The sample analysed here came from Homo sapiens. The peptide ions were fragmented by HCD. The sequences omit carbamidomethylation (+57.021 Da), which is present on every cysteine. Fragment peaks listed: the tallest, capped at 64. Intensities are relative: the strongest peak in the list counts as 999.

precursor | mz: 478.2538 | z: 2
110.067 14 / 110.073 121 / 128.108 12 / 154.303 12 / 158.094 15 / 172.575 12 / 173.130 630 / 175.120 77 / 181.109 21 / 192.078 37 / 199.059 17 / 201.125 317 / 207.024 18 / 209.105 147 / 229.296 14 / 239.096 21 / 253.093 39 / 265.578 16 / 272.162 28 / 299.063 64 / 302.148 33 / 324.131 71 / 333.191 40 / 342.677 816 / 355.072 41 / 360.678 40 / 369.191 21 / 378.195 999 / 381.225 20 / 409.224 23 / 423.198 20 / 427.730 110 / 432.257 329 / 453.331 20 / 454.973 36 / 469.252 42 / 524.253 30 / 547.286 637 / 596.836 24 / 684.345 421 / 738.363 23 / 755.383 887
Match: TVAHDVSAR
Probability correct: 99%
Mods: none; Calculated monoisotopic mass: 954.4883 Da; Precursor mass error: +5.0 ppm; Cleavages seen: 7 of 8; Neutral mass: 954.493 Da
Annotated peaks: H immonium (110.073); y1-17 (158.094); a2 (173.130); y1 (175.120); AH-28 internal (181.109); b2 (201.125); AH internal (209.105); HD internal (253.093); b3 (272.162); AHD internal (324.131); y3 (333.191); y6^2 (342.677); y7-18^2 (369.191); y7^2 (378.195); a4 (381.225); b4 (409.224); VAHD internal (423.198); y8^2 (427.730); y4 (432.257); prec-18^2 (469.252); b5 (524.253); y5 (547.286); y6 (684.345); y7-17 (738.363); y7 (755.383)